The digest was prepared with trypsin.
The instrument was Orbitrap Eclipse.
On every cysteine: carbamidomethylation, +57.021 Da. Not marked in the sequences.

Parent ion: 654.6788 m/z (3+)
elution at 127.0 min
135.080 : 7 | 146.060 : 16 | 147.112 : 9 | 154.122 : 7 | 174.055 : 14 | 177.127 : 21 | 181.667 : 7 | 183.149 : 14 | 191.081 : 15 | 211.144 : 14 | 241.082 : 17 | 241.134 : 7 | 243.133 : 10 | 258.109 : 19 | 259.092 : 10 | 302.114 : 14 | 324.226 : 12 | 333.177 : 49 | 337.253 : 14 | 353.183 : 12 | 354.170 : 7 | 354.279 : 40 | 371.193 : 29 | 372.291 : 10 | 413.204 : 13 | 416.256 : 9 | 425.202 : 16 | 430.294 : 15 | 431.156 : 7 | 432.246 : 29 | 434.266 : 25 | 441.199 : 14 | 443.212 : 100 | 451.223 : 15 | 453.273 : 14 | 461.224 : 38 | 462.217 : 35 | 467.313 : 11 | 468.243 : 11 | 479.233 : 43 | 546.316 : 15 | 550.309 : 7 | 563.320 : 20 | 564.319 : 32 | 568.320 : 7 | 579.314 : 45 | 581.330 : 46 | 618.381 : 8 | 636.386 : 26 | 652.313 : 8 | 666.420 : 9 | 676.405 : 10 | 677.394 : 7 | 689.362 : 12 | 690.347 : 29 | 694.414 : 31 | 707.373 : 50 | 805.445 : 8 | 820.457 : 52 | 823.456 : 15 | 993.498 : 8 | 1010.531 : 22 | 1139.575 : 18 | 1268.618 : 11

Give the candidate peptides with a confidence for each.
QELPLIEEW(+3.99)LQFVGEK 90%

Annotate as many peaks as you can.
m/z 820.457: y7
m/z 707.373: y6
m/z 333.177: y3
m/z 581.330: b5
m/z 579.314: y5
m/z 694.414: b6
m/z 371.193: b3
m/z 432.246: y4
m/z 690.347: y6-NH3
m/z 1010.531: y8
m/z 563.320: b5-H2O
m/z 258.109: b2
m/z 1139.575: y9
m/z 241.082: b2-NH3
m/z 451.223: b4-NH3
m/z 823.456: b7
m/z 453.273: int(ELPL)
m/z 183.149: int(LP-CO)
m/z 211.144: int(LP)
m/z 689.362: y6-H2O
m/z 353.183: b3-H2O
m/z 324.226: int(LPL)
m/z 468.243: b4
m/z 1268.618: y10
m/z 243.133: int(EL)
m/z 676.405: b6-H2O
m/z 259.092: int(EE)
m/z 666.420: a6
m/z 147.112: y1
m/z 993.498: y8-NH3
m/z 805.445: b7-H2O
m/z 677.394: b6-NH3
m/z 354.170: b3-NH3

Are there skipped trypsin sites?
Missed cleavages: none.

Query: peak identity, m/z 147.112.
The peak at m/z 147.112 is assigned to y1, which represents the last residue (K), charge 1+.

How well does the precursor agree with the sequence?
Against the calculated m/z of 654.6788, the error is 0.0 ppm.

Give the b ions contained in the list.
b2, b3, b4, b5, b6 and b7.